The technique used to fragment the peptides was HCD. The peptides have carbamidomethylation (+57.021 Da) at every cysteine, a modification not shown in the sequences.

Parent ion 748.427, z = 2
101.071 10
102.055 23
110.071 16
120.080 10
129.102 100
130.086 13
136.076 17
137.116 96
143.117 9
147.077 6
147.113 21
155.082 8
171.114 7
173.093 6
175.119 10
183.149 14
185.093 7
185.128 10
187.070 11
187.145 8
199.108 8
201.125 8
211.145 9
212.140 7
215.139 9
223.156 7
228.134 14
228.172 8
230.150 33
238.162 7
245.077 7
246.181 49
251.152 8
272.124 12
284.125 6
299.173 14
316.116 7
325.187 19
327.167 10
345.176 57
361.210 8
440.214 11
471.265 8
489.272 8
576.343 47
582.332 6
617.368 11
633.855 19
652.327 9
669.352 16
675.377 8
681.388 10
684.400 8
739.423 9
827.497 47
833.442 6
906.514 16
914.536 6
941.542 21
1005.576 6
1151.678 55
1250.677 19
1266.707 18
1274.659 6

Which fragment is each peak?
101.071 imm Q
129.102 y1-18
130.086 y1-17
147.113 y1
183.149 int(PL-28)
211.145 int(PL)
212.140 b2-18
228.134 int(LN)
228.172 y2-18
230.150 b2
246.181 y2
325.187 int(PLN)
327.167 b3-18
345.176 b3
361.210 y3
440.214 int(DPLN)
489.272 y4
576.343 y10^2+
617.368 y5
633.855 y11^2+
652.327 b6-17
669.352 b6
675.377 b12^2+
681.388 int(PIKQDV)
739.423 precursor-18^2+
827.497 y7
941.542 y8
1151.678 y10
1250.677 b11
1266.707 y11

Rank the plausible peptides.
TKDPLNPIKQDVK, 99%